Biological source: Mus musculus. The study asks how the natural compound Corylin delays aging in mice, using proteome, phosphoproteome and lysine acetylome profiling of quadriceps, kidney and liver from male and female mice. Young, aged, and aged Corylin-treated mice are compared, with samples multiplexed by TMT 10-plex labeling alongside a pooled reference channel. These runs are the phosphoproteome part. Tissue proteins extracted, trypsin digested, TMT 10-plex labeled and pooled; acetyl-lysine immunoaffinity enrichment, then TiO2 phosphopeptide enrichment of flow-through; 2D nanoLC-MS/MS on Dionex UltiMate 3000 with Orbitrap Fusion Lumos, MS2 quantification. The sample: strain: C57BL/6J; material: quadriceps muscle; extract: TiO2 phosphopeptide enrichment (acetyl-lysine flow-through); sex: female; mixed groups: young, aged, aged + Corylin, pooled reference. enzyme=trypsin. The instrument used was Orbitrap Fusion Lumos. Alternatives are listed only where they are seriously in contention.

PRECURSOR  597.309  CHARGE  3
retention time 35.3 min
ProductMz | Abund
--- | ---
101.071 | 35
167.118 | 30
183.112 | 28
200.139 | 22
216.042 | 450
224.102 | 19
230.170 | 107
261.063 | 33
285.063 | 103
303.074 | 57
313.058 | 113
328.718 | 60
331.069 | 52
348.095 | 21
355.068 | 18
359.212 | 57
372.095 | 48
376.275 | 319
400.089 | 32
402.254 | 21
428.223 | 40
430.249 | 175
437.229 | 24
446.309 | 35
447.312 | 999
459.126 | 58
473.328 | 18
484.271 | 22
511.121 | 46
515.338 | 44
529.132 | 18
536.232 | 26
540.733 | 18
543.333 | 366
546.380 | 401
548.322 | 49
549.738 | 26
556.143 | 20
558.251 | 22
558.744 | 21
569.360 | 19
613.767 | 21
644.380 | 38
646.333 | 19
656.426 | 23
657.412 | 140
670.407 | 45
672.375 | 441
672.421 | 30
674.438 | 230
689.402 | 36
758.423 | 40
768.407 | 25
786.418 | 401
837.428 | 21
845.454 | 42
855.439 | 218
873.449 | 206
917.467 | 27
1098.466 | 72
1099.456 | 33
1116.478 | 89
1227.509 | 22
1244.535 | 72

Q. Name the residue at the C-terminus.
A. Lysine, symbol K.

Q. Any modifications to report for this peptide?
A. Yes, report a TMT 6/10/11-plex tag on the N-terminus, phosphorylation on Y7 and a TMT 6/10/11-plex tag on K11.

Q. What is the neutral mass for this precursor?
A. 1788.905 Da; that is (m/z − 1.00728) times 3.

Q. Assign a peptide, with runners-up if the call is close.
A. (tmt)-EAIENSY(ph)QVAK(tmt) [0.99]

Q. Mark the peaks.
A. 447.31: y2, 216.04: immonium Y(ph), 672.38: b4, 786.42: b5, 546.38: y3, 543.33: b3, 376.28: y1, 674.44: y4, 855.44: b6-18, 873.45: b6, 430.25: b2, 657.41: y4-17, 313.06: int. SY(ph)-18, 230.17: intact tag, 1116.48: b7, 1098.47: b7-18, 1244.54: b8, 459.13: int. SY(ph)Q, 359.21: b1, 303.07: int. SY(ph)-28, 331.07: int. SY(ph), 372.10: int. Y(ph)Q, 515.34: a3, 845.45: a6, 758.42: a5, 644.38: a4, 101.07: immonium Q, 1099.46: b7-17, 917.47: y5, 768.41: b5-18, 656.43: y4-18, 1227.51: b8-17, 402.25: a2

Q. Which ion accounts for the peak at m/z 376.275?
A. Peak at m/z 376.275, assigned y1: the last residue (K), charge 1+.

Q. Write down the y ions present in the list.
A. y1, y2, y3, y4 and y5.